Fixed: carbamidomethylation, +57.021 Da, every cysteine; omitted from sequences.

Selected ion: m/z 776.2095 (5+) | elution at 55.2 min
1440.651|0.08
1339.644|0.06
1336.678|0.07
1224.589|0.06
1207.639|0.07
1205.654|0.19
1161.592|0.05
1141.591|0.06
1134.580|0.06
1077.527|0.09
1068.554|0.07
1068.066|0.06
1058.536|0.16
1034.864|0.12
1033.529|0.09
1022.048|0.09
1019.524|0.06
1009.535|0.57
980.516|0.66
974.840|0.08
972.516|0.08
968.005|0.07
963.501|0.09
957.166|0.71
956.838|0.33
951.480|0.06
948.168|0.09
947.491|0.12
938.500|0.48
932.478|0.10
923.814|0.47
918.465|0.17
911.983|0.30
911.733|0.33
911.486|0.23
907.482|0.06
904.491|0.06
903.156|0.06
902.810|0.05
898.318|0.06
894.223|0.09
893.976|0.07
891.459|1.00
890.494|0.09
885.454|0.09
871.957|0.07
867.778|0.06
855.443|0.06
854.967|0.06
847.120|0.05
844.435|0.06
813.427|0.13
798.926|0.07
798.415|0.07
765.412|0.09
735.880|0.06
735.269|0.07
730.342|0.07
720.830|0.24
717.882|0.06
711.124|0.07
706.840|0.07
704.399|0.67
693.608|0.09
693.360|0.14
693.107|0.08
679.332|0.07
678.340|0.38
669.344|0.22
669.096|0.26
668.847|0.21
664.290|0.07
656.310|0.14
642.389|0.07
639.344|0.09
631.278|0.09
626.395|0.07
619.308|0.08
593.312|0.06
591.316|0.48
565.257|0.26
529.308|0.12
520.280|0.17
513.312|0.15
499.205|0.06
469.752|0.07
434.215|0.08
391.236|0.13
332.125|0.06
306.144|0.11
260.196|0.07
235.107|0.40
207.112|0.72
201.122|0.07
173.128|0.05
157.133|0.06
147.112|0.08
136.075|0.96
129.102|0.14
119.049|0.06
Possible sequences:
1) AYAEALKENSYVKKFSIVGTRSNDPVAYALAEMLK	0.99
Mods: none
Molecular formula: C175H278N44O53S
Theoretical neutral mass: 3876.0132 Da
Mass error: -0.5 ppm
Explained intensity: 59%
Bond coverage: 20 of 34
Protein: Tropomodulin-1 (TMOD1, P28289)
Position in protein: 215-249
Species: Homo sapiens
Precursor neutral mass: 3876.011 Da
Residues whose order the peaks leave open: A1-Y2, E4-L6, K7-S10, Y11-V12, S16-I17, G19-D24
Peak assignments:
y1-H2O 129.10
imm Y 136.08
y1 147.11
SI-CO internal 173.13
SI internal 201.12
a2 207.11
b2 235.11
y2 260.20
b3 306.14
AEM internal 332.13
y3 391.24
y8^2 469.75
y4 520.28
y5 591.32
b6 619.31
y6 704.40
b14^2 798.42
b15^2 871.96
b24^3 891.46
y17^2 918.47
b25^3 923.81
y8 938.50
b26^3 956.84
b26^3+i 957.17
b17-NH3^2 963.50
y18^2 968.01
b27^3 980.52
y9 1009.54
b28^3 1034.86
b29^3 1058.54
y20^2 1068.07
b10 1077.53
y21^2 1141.59
y11 1205.65
b24^2 1336.68
b12 1339.64

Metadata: The biological source of the sample is Homo sapiens. For digestion, trypsin was used. How were the ions fragmented? By HCD.